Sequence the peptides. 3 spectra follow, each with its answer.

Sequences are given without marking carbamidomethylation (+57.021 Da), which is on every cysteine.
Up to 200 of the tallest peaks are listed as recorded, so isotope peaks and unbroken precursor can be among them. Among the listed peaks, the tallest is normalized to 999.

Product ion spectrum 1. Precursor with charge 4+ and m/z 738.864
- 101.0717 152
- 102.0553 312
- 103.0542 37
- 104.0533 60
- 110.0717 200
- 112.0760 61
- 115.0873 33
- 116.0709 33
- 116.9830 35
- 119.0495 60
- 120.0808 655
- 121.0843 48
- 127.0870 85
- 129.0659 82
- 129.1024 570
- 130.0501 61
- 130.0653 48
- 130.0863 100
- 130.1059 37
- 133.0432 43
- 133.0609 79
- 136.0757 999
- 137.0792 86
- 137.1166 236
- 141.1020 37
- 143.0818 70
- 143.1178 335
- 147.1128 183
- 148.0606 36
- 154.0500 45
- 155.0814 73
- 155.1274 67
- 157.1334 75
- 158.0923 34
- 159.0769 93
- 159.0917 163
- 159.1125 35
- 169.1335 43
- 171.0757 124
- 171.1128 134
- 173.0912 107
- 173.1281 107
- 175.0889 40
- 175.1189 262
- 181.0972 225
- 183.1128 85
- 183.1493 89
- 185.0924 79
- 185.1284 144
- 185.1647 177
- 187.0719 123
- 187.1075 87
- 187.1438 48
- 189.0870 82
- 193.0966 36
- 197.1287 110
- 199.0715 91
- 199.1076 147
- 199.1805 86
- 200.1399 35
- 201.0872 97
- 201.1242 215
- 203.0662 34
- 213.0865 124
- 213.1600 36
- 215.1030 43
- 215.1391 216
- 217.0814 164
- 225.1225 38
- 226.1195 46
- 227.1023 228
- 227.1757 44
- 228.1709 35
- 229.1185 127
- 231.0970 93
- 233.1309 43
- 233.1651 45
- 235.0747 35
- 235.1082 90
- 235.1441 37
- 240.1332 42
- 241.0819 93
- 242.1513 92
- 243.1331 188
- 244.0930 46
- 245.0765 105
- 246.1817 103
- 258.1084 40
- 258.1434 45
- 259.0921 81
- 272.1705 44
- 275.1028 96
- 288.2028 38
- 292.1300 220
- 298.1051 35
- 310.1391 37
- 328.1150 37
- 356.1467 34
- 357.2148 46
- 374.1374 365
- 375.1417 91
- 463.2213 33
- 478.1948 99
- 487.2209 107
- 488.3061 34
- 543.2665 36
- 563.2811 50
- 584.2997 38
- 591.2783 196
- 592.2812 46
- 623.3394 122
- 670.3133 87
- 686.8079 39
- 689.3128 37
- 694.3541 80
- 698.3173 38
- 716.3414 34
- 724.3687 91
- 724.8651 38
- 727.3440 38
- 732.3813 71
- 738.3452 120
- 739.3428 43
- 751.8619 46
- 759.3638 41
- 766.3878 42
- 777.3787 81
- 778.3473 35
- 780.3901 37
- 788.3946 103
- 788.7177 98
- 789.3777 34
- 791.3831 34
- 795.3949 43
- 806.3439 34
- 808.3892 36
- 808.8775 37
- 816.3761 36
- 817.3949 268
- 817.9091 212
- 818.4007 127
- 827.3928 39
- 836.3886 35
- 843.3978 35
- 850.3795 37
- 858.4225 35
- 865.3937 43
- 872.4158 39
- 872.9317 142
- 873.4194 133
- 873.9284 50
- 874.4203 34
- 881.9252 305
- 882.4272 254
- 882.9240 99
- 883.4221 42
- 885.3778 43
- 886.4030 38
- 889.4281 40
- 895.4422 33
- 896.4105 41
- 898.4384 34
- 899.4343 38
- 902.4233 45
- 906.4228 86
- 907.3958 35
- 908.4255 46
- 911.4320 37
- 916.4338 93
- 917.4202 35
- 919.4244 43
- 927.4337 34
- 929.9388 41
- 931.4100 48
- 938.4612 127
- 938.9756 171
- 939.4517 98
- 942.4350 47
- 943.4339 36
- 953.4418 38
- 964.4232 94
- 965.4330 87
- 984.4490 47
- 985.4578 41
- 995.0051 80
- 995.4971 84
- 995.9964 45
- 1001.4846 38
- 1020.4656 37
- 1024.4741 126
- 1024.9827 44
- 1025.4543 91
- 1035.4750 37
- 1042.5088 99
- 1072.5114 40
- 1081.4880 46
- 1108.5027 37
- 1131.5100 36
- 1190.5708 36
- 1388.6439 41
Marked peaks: 147.1128 = y1 +K | 246.1817 = y2 +V | 488.3061 = y4 +LE | 623.3394 = y10^2 | 724.3687 = y12^2 +SD | 817.3949 = y14^2 +GE | 881.9252 = y15^2 +E | 938.4612 = y16^2 +L | 995.0051 = y17^2 +L | 292.1300 = b2 +YQ | 478.1948 = b4 +AD | 591.2783 = b5 +I | 964.4232 = b8 +PEM(ox) | 1190.5708 = b10 +LL | 129.1024 = y1-H2O | 130.0863 = y1-NH3 | 228.1709 = y2-H2O | 357.2148 = y3-H2O | 780.3901 = y13-NH3^2 | 808.3892 = y14-H2O^2 | 808.8775 = y14-NH3^2 | 872.9317 = y15-H2O^2 | 873.4194 = y15-NH3^2 | 929.9388 = y16-NH3^2 | 275.1028 = b2-NH3 | 670.3133 = b6-H2O | 563.2811 = a5 | 374.1374 = int PEM(ox) | 487.2209 = int IPEM(ox) | 101.0717 = Q immonium | 102.0553 = E immonium | 104.0533 = M immonium | 136.0757 = Y immonium | 137.0792 = Y immonium 13C | 375.1417 = int PEM(ox) 13C | 592.2812 = b5 13C | 724.8651 = y12^2 13C | 873.9284 = y15-NH3^2 13C | 882.4272 = y15^2 13C | 882.9240 = y15^2 13C2 | 883.4221 = y15^2 13C3 | 965.4330 = b8 13C
Proposed peptides:
1. YQADIPEM(ox)LLEGESDEREQSKLEVK: high

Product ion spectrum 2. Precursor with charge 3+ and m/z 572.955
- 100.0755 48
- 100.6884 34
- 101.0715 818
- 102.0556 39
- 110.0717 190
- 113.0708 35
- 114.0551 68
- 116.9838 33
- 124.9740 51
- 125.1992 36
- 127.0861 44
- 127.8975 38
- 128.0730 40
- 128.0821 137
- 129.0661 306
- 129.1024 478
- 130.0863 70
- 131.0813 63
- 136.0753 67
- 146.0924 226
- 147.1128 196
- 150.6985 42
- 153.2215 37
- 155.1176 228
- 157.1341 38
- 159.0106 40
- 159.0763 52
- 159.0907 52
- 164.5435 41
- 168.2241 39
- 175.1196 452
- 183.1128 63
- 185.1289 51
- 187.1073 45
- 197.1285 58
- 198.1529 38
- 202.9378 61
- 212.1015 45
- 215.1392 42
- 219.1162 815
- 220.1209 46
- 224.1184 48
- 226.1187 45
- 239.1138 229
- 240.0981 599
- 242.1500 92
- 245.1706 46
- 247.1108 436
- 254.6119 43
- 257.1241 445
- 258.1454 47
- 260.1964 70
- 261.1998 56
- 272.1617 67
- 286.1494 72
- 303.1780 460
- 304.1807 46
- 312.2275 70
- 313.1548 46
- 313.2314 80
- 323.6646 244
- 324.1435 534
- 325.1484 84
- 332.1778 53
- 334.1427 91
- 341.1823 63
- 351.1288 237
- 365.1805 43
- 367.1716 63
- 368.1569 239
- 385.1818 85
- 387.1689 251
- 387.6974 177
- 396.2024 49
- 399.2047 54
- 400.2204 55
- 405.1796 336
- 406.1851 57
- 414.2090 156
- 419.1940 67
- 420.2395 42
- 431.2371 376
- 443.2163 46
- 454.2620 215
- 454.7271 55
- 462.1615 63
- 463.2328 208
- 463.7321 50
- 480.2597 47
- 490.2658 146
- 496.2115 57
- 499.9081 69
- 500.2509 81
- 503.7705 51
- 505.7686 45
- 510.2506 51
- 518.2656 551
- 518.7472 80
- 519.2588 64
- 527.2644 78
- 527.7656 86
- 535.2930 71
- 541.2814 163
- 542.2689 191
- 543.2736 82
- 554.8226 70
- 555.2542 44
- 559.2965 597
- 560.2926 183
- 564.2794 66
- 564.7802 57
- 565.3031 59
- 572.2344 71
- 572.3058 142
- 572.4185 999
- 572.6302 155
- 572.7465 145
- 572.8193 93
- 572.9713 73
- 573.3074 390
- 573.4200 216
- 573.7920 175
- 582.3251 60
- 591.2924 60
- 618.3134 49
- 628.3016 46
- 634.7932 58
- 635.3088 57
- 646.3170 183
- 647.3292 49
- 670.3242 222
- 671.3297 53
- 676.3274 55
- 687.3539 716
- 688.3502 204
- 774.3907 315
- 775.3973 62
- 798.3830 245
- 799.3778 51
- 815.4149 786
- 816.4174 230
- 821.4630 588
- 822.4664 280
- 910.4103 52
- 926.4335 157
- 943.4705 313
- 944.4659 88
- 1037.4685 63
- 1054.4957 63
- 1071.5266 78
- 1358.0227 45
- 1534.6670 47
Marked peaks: 175.1196 = y1 +R | 303.1780 = y2 +Q | 431.2371 = y3 +Q | 559.2965 = y4 +Q | 687.3539 = y5 +Q | 815.4149 = y6 +Q | 943.4705 = y7 +Q | 1071.5266 = y8 +Q | 247.1108 = b2 +M(ox)V | 334.1427 = b3 +S | 405.1796 = b4 +A | 518.2656 = b5 +L | 646.3170 = b6 +Q | 774.3907 = b7 +Q | 286.1494 = y2-NH3 | 414.2090 = y3-NH3 | 541.2814 = y4-H2O | 542.2689 = y4-NH3 | 670.3242 = y5-NH3 | 798.3830 = y6-NH3 | 926.4335 = y7-NH3 | 1054.4957 = y8-NH3 | 183.1128 = b2-CH4SO | 341.1823 = b4-CH4SO | 387.1689 = b4-H2O | 500.2509 = b5-H2O | 582.3251 = b6-CH4SO | 219.1162 = a2 | 131.0813 = int SA-CO | 157.1341 = int AL-CO | 159.0763 = int SA | 185.1289 = int AL | 187.1073 = int VS | 242.1500 = int LQ | 257.1241 = int QQ | 258.1454 = int VSA | 272.1617 = int SAL | 385.1818 = int QQQ | 400.2204 = int SALQ | 101.0715 = Q immonium | 220.1209 = a2 13C | 304.1807 = y2 13C | 406.1851 = b4 13C | 543.2736 = y4-NH3 13C | 671.3297 = y5-NH3 13C | 775.3973 = b7 13C | 816.4174 = y6 13C | 944.4659 = y7 13C
Proposed peptides:
1. M(ox)VSALQQQQQQQQR: very high

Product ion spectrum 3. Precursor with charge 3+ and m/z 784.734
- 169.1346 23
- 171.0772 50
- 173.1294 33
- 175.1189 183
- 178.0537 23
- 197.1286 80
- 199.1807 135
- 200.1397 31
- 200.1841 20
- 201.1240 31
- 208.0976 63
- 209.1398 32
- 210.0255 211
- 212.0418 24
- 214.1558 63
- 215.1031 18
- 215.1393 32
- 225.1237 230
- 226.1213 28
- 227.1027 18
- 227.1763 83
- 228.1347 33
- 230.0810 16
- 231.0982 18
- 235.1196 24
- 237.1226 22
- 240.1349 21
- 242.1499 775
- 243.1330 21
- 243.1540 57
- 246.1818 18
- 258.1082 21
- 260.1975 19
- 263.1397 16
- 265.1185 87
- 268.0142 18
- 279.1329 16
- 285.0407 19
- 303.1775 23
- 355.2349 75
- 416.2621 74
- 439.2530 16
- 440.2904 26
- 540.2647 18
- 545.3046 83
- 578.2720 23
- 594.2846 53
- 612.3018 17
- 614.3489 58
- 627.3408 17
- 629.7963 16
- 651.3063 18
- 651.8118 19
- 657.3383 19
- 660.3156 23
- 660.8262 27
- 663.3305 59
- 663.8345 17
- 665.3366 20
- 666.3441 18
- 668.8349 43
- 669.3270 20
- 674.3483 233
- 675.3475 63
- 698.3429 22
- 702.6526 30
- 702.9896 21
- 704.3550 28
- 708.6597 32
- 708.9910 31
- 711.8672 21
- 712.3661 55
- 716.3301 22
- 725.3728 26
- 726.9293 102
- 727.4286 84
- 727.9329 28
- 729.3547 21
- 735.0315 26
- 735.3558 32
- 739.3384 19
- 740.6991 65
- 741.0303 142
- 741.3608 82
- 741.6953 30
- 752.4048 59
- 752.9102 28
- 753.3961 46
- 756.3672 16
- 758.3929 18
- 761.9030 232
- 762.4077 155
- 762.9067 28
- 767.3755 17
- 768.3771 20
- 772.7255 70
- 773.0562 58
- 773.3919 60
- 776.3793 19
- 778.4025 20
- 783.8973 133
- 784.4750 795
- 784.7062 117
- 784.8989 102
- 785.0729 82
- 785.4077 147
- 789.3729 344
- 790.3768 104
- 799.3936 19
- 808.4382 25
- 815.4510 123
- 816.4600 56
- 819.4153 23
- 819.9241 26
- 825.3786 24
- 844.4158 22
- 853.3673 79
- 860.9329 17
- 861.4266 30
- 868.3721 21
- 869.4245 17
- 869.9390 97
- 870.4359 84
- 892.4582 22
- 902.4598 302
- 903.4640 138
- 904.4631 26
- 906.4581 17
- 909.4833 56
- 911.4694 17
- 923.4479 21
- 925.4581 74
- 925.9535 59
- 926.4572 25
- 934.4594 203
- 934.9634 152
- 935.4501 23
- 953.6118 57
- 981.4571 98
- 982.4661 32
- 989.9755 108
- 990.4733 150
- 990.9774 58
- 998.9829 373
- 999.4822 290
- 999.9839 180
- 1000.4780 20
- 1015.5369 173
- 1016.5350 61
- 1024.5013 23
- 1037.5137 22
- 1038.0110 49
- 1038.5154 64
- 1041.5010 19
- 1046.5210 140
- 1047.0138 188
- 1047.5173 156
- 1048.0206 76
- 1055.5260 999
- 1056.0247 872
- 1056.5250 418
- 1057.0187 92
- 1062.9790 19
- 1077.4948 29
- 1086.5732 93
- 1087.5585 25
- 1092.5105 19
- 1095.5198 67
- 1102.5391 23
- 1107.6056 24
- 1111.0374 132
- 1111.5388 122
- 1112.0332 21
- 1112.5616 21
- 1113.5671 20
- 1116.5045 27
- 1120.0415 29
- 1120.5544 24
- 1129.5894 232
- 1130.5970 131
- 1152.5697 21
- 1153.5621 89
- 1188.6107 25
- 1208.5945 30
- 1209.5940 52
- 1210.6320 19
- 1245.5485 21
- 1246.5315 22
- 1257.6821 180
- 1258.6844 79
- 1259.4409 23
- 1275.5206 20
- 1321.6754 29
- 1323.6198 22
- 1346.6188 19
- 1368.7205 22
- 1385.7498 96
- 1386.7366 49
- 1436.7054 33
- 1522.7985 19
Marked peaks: 175.1189 = y1 +R | 303.1775 = y2 +Q | 416.2621 = y3 +L | 545.3046 = y4 +E | 674.3483 = y5 +E | 789.3729 = y6 +D | 902.4598 = y7 +L | 1015.5369 = y8 +L | 1129.5894 = y9 +N | 1257.6821 = y10 +K | 1385.7498 = y11 +Q | 1522.7985 = y12 +H | 761.9030 = y12^2 | 819.4153 = y13^2 +D | 869.9390 = y14^2 +T | 934.4594 = y15^2 +E | 998.9829 = y16^2 +E | 1055.5260 = y17^2 +L | 242.1499 = b2 +LQ | 355.2349 = b3 +L | 668.8349 = b11^2 | 725.3728 = b12^2 +L | 1112.5616 = y9-NH3 | 1368.7205 = y11-NH3 | 753.3961 = y12-NH3^2 | 860.9329 = y14-H2O^2 | 861.4266 = y14-NH3^2 | 925.4581 = y15-H2O^2 | 989.9755 = y16-H2O^2 | 990.4733 = y16-NH3^2 | 1046.5210 = y17-H2O^2 | 1111.0374 = y18-NH3^2 | 225.1237 = b2-NH3 | 1077.4948 = b9-NH3 | 660.3156 = b11-NH3^2 | 214.1558 = a2 | 778.4025 = parent-H2O^3 | 199.1807 = int LL-CO | 200.1397 = int NL-CO | 215.1393 = int LE-CO | 227.1763 = int LL | 228.1347 = int NL | 231.0982 = int ET | 243.1330 = int LE | 200.1841 = int LL-CO 13C | 243.1540 = b2 13C | 675.3475 = y5 13C | 762.4077 = y12^2 13C | 762.9067 = y12^2 13C2 | 790.3768 = y6 13C | 819.9241 = y13^2 13C | 870.4359 = y14^2 13C | 903.4640 = y7 13C | 904.4631 = y7 13C2 | 925.9535 = y15-H2O^2 13C | 926.4572 = y15-H2O^2 13C2 | 934.9634 = y15^2 13C | 990.9774 = y16-NH3^2 13C | 999.4822 = y16^2 13C | 999.9839 = y16^2 13C2 | 1000.4780 = y16^2 13C3 | 1016.5350 = y8 13C | 1047.0138 = y17-H2O^2 13C | 1047.5173 = y17-H2O^2 13C2 | 1048.0206 = y17-H2O^2 13C3 | 1056.0247 = y17^2 13C | 1056.5250 = y17^2 13C2 | 1057.0187 = y17^2 13C3 | 1111.5388 = y18-NH3^2 13C | 1112.0332 = y18-NH3^2 13C2 | 1113.5671 = y9-NH3 13C | 1130.5970 = y9 13C | 1258.6844 = y10 13C
Proposed peptides:
1. LQLEETDHQKNLLDEELQR with an M+1 precursor: high

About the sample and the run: The sample originates from Homo sapiens. Proteolytic enzyme: trypsin. The data were collected using HCD fragmentation.